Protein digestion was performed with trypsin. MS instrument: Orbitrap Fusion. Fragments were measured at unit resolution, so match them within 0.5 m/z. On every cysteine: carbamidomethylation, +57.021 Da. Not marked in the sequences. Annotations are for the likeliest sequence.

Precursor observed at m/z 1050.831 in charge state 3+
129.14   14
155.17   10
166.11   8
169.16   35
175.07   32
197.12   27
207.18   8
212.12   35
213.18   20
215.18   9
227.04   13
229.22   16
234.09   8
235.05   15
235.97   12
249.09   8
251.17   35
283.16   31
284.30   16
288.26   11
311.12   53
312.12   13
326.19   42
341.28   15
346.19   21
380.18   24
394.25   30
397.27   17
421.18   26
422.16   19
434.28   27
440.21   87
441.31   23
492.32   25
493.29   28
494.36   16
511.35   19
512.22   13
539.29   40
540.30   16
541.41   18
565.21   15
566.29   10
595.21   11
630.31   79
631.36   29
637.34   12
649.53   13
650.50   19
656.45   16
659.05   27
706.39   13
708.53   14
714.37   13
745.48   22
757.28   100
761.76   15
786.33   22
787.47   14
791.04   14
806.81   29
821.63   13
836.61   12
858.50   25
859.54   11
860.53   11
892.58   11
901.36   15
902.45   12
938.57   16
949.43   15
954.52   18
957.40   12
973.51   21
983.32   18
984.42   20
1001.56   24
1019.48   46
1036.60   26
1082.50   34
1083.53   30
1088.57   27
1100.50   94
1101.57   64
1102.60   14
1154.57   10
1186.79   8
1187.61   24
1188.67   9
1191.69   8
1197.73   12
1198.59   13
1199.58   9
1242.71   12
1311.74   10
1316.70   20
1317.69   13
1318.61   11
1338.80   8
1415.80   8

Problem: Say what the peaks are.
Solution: 175.07 y1; 346.19 y3; 493.29 y4; 630.31 y5; 858.50 y7; 1088.57 y9; 1187.61 y10; 1316.70 y11; 659.05 y11²⁺; 1415.80 y12; 708.53 y12²⁺; 251.17 b2; 380.18 b3; 565.21 b5; 283.16 b5²⁺; 1001.56 b9; 1100.50 b10; 1311.74 b13; 656.45 b13²⁺; 234.09 b2-NH3; 984.42 b9-NH3; 1082.50 b10-H2O; 973.51 y8 or b19-H2O²⁺; 631.36 y5+i; 859.54 y7+i; 1101.57 b10+i; 1188.67 y10+i; 1317.69 y11+i

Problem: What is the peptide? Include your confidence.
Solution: LHEGQTSM(+15.99)TVPGGVEVPVEVDDIDHFGNR, probability 0.99

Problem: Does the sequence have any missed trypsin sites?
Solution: No site was missed.

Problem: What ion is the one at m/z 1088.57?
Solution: The ion observed at m/z 1088.57 is y9. It represents the last 9 residues (DDIDHFGNR), charge 1+.

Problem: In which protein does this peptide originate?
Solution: DNA-directed RNA polymerase subunit beta (rpoB, P60281), residues 339 to 367.